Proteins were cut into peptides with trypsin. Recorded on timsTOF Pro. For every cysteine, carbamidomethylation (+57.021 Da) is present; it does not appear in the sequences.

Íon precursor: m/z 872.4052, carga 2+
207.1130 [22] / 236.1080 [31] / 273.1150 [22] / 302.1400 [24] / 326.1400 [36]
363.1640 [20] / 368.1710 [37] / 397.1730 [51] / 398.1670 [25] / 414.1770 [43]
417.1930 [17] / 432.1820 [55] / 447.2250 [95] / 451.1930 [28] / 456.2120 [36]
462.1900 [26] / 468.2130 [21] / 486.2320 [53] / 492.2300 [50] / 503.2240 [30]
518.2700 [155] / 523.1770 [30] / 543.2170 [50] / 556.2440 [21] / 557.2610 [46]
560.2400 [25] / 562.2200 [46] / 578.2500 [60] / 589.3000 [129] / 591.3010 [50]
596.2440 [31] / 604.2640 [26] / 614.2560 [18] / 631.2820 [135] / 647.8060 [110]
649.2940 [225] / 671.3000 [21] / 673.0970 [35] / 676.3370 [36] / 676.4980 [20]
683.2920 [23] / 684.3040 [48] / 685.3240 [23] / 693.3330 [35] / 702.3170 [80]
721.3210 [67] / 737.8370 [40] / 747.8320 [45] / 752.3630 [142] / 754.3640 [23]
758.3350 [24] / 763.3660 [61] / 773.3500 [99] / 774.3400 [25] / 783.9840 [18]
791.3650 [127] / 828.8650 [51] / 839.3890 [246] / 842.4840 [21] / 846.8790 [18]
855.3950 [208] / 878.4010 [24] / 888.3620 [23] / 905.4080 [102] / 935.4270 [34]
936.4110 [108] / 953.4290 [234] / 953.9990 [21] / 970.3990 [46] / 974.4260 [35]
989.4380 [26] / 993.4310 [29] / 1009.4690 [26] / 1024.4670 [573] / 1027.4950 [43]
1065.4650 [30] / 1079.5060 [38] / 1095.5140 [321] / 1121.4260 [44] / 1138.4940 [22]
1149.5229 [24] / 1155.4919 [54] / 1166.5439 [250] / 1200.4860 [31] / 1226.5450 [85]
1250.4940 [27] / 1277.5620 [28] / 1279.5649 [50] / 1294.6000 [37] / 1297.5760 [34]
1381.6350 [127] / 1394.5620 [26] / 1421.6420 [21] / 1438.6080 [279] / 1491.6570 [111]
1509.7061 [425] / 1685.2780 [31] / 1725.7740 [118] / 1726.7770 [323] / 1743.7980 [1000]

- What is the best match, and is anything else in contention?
  SFAGSQAAANSYAASNAR
Certainty: firm

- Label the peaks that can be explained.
  207.1130 → a2
273.1150 → int. GSQ
363.1640 → b4
432.1820 → b5-H2O
447.2250 → y4
468.2130 → y9-H2O++
518.2700 → y5
560.2400 → b6-H2O
578.2500 → b6
589.3000 → y6
631.2820 → b7-H2O
647.8060 → y13++
649.2940 → b7
702.3170 → b8-H2O
752.3630 → y7
763.3660 → a9
773.3500 → b9-H2O
774.3400 → b9-NH3
791.3650 → b9
839.3890 → y8
888.3620 → b10-NH3
905.4080 → b10
935.4270 → y9-H2O
936.4110 → y9-NH3
953.4290 → y9
974.4260 → b11-H2O
1024.4670 → y10
1095.5140 → y11
1138.4940 → b12-NH3
1149.5229 → y12-NH3
1155.4919 → b12
1166.5439 → y12
1226.5450 → b13
1277.5620 → y13-NH3
1279.5649 → b14-H2O
1294.6000 → y13
1297.5760 → b14
1381.6350 → y14
1421.6420 → y15-NH3
1491.6570 → y16-H2O
1509.7061 → y16
1743.7980 → p

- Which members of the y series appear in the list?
  y4, y5, y6, y7, y8, y9, y10, y11, y12, y13, y14 and y16.

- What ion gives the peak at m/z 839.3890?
  The ion observed at m/z 839.3890 is y8. It represents the last 8 residues (SYAASNAR), charge 1+.

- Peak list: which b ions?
  b4, b6, b7, b9, b10, b12, b13 and b14.

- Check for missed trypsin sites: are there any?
  No, none.